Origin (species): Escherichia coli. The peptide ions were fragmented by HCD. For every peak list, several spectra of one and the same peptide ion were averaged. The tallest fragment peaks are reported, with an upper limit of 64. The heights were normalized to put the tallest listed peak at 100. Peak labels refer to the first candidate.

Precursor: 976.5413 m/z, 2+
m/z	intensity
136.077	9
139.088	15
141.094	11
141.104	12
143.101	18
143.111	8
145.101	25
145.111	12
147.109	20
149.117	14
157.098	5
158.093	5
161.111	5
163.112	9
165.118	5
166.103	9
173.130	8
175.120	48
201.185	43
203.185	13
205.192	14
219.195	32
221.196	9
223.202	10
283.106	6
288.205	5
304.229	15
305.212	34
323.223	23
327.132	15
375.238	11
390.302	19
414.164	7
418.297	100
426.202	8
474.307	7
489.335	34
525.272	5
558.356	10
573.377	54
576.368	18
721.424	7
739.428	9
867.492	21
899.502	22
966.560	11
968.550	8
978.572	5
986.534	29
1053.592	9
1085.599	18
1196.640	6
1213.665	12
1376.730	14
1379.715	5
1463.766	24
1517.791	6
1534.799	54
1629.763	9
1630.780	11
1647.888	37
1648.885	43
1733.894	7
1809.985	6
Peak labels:
- 418.30: b1+
- 573.38: y5+
- 1534.80: y14+
- 175.12: y1+
- 1648.89: b13-NH3+ M+1
- 1647.89: b13-NH3+
- 489.34: b2+
- 305.21: tag ion
- 986.53: y9+
- 1463.77: y13+
- 899.50: y8+
- 867.49: b5+
- 390.30: a1+
- 576.37: b3+
- 1085.60: y10+
- 327.13: internal-PND
- 1376.73: y12+
- 1213.67: y11+
- 966.56: b6+
- 375.24: y3+
- 558.36: b3-H2O+
- 1053.59: b7+
- 136.08: Imm-Y
- 739.43: b4+
- 426.20: internal-PNDV
- 474.31: y4+
- 414.16: internal-SPND
- 721.42: b4-H2O+
- 1517.79: y14-NH3+
- 1196.64: y11-NH3+
- 288.21: y2+
- 1379.72: b10+
- 525.27: internal-PNDVV
- 158.09: y1-NH3+
Peptide: (+304.21)-IASYQVSPNDVVSIR
Posterior probability: 0.99
Explained intensity: 65%
Bond coverage: 12 of 14
Protein's organism: Escherichia coli